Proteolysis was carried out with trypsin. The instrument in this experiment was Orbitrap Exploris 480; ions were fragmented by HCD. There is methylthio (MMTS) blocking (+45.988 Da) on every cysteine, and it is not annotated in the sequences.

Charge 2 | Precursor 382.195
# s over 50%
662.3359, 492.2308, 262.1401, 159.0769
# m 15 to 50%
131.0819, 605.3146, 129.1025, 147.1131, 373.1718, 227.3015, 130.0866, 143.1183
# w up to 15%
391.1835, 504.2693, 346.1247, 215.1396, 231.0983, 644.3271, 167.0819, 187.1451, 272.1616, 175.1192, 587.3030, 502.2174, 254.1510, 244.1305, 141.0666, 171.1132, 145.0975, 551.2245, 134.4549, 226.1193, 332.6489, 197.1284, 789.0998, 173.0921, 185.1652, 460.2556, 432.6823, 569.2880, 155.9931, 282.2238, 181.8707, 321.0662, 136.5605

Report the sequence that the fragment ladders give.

The precursor appears at m/z 382.195 with charge 2+; its neutral mass is 762.375 Da.

Starting from water plus a proton (19.018), the y series reads from the C-terminus:
y1 147.1131: +128.0953 = K
y2 262.1401: +115.0270 = D
y3 391.1835: +129.0434 = E
y4 492.2308: +101.0473 = T
y5 605.3146: +113.0838 = L/I
y6 662.3359: +57.0213 = G
Step from the final y ion to the whole peptide (MH+): 101.05 = T

b ladder (N-terminus first), start = proton (1.007):
b2 159.0769: +158.0696 = a gap that may be A + S, or G + T (this step gives no order)
b3 272.1616: +113.0847 = L/I

This spectrum was matched to TGLTEDK, which has a computed mass of 762.376 Da. The mass differences alone cannot distinguish L from I.

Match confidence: high
Identified fragments:
| m/z | ion |
|---|---|
| 662.34 | y6 |
| 492.23 | y4 |
| 262.14 | y2 |
| 159.08 | b2 |
| 131.08 | a2 |
| 605.31 | y5 |
| 129.10 | y1-H2O |
| 147.11 | y1 |
| 373.17 | y3-H2O |
| 130.09 | y1-NH3 |
| 143.12 | internal-GL-CO |
| 391.18 | y3 |
| 346.12 | internal-TED |
| 215.14 | internal-LT |
| 231.10 | internal-TE |
| 644.33 | y6-H2O |
| 187.15 | internal-LT-CO |
| 272.16 | b3 |
| 587.30 | y5-H2O |
| 254.15 | b3-H2O |
| 244.13 | y2-H2O |
| 141.07 | b2-H2O |
| 171.11 | internal-GL |
| 197.13 | internal-LT-H2O |